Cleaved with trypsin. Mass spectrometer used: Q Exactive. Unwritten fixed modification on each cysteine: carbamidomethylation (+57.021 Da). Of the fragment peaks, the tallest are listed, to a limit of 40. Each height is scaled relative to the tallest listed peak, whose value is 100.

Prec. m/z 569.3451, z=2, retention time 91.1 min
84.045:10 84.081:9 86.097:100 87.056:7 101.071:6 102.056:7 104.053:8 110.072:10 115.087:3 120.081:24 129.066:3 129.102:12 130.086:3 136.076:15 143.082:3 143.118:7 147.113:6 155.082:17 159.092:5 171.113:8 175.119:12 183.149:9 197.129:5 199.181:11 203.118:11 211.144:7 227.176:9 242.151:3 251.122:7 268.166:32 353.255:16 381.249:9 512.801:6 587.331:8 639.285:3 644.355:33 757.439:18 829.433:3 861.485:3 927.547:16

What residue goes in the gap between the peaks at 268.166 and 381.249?
Subtraction gives 113.083, which matches the residue mass of leucine or isoleucine (L/I) (113.084).

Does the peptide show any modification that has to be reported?
None.

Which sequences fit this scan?
LPGLIGPMLAR (confidence 0.99)

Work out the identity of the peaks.
86.097	imm(L/I)
104.053	imm(M)
143.118	int. GL-CO
155.082	int. PG
171.113	int. GL
175.119	y1
183.149	a2
199.181	int. LI-CO
211.144	b2
227.176	int. LI
268.166	b3
353.255	a4
381.249	b4
512.801	y10^2
587.331	y5
644.355	y6
757.439	y7
927.547	y9